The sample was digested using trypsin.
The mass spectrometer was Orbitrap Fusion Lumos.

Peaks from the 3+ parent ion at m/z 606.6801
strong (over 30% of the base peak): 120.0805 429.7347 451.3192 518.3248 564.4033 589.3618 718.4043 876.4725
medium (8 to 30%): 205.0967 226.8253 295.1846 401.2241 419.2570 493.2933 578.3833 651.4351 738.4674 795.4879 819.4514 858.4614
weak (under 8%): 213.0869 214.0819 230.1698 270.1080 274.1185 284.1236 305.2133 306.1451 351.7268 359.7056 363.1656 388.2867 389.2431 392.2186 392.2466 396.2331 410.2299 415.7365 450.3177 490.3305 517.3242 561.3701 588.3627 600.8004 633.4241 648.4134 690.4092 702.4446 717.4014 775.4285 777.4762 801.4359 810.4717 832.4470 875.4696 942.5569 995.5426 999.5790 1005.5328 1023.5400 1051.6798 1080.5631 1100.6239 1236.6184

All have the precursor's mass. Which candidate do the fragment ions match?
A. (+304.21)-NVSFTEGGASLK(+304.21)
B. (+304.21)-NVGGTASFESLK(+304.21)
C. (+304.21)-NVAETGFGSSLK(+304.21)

Option: C; peptide: (+304.21)-NVAETGFGSSLK(+304.21). b and y ions with a match: 5 for A, 5 for B and 16 for C.

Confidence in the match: 99%
Fragment assignments: 120.0805: F immonium, 205.0967: internal GF, 305.2133: cleaved tag, 306.1451: internal TGF, 363.1656: internal TGFG, 389.2431: y5-H2O++, 419.2570: b1+, 451.3192: y1+, 490.3305: a2+, 518.3248: b2+, 561.3701: a3+, 564.4033: y2+, 589.3618: b3+, 633.4241: y3-H2O+, 651.4351: y3+, 690.4092: a4+, 718.4043: b4+, 738.4674: y4+, 777.4762: y5-H2O+, 795.4879: y5+, 801.4359: b5-H2O+, 819.4514: b5+, 858.4614: b6-H2O+, 876.4725: b6+, 942.5569: y6+, 995.5426: a7+, 999.5790: y7+, 1005.5328: b7-H2O+, 1023.5400: b7+, 1080.5631: b8+, 1100.6239: y8+, 1236.6184: b10-H2O+